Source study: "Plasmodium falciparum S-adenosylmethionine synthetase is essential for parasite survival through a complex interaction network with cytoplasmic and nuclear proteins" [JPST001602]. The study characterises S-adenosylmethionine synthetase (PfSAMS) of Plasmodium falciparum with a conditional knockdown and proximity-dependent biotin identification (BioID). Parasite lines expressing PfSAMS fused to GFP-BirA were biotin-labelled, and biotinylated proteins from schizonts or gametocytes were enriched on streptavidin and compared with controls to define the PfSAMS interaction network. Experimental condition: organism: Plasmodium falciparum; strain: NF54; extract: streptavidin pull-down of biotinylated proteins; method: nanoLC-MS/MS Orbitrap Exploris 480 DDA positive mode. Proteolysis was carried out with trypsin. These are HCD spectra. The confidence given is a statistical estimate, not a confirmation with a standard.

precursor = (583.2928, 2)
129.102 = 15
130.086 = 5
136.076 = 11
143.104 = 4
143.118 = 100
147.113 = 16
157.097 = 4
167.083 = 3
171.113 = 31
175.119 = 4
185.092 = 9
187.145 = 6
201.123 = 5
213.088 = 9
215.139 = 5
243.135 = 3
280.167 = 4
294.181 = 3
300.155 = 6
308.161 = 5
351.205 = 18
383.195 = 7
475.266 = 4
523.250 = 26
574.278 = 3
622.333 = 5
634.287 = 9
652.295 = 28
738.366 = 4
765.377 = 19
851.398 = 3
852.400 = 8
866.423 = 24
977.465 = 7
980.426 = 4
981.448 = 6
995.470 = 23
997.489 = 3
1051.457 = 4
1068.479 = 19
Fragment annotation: y(1) at 147.113, y(2) at 294.181, y(3) at 351.205, y(5) at 523.250, y(6) at 652.295, y(7) at 765.377, y(7)^2 at 383.195, y(8) at 866.423, y(9) at 995.470, b(2) at 171.113, b(3) at 300.155, y(1)-H2O at 129.102, y(1)-NH3 at 130.086, y(6)-H2O at 634.287, y(9)-H2O at 977.465, a(2) at 143.118, internal-TI-CO at 187.145, internal-TI at 215.139, internal-IE at 243.135
Putative peptide: GIETIEGDGFK
How sure: secure, 99%
Mods: none; Chemical formula: C51H80N12O19; Theoretical neutral mass: 1164.5663 Da; Error: +4.1 ppm; Stretches of unproven order: G1-I2, G7-D8